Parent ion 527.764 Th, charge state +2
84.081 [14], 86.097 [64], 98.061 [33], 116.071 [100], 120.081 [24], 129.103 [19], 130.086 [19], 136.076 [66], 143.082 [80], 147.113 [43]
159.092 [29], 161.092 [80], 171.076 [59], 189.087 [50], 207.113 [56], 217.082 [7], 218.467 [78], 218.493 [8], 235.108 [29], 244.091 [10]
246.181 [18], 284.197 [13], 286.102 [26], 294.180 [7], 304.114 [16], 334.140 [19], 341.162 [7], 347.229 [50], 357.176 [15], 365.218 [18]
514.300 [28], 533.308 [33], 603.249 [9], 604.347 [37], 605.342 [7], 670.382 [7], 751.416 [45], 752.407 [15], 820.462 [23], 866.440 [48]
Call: STDFAWTVK
Certainty: 99%
Also possible: nothing close
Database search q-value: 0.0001
Protein: Larval serum protein 1 alpha chain (Lsp1alpha, P11995)
Measured neutral mass: 1053.513 Da
Order taken from the database: S1-T2
Fragment ions: 161.092: a2, 171.076: b2-H2O, 347.229: y3, 189.087: b2, 866.440: y7, 751.416: y6, 147.113: y1, 604.347: y5, 533.308: y4, 159.092: imm. W, 286.102: b3-H2O, 120.081: imm. F, 129.103: y1-H2O, 130.086: y1-NH3, 334.140: internal DFA, 246.181: y2, 304.114: b3, 84.081: imm. K-NH3, 217.082: internal TD

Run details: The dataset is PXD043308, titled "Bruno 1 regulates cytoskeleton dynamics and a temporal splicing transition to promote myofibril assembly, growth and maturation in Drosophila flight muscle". Sample source (organism): Drosophila melanogaster. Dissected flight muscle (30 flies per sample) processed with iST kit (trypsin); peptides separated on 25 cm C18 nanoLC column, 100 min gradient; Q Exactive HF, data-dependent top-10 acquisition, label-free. Recorded for this sample: material: flight muscle. Proteins were digested with trypsin. Acquisition details: instrument Q Exactive HF, fragmentation HCD.